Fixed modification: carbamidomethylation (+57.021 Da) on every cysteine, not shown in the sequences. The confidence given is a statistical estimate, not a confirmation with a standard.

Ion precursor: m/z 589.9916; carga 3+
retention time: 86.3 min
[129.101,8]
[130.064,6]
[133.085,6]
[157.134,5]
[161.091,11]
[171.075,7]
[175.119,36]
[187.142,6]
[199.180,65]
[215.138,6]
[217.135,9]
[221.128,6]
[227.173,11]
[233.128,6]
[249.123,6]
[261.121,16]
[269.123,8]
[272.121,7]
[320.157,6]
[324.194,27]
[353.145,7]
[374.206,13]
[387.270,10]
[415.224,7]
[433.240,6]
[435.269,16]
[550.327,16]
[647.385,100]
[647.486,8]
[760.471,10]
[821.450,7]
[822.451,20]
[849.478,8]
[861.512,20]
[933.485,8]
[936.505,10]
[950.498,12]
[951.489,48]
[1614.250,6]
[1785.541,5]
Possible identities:
#1 TSTFALTNATLPYIVR (confidence 90%)
Modified residues: none; Precursor error: -2.1 ppm; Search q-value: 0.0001; Protein: Alanine dehydrogenase (ald, A0A0K2G9F4); Location: 308-323; Protein's organism: Nitrospira moscoviensis; Precursor neutral mass: 1766.953 Da
Identified fragments: 161.091 a(2), 171.075 b(2)-H2O, 175.119 y(1), 187.142 internal LT-CO, 215.138 internal LT, 221.128 internal TF-CO, 233.128 internal PY-CO, 249.123 internal TF, 261.121 internal PY, 272.121 b(3)-H2O, 320.157 internal TFA, 324.194 y(5)++, 374.206 internal LPY, 387.270 y(3), 433.240 internal TFAL, 550.327 y(4), 647.385 y(5), 760.471 y(6), 861.512 y(7)

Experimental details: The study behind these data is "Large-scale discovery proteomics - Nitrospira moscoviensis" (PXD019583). Sample species: Nitrospira moscoviensis. The proteins underwent trypsin digestion. The measurements were made on Q Exactive.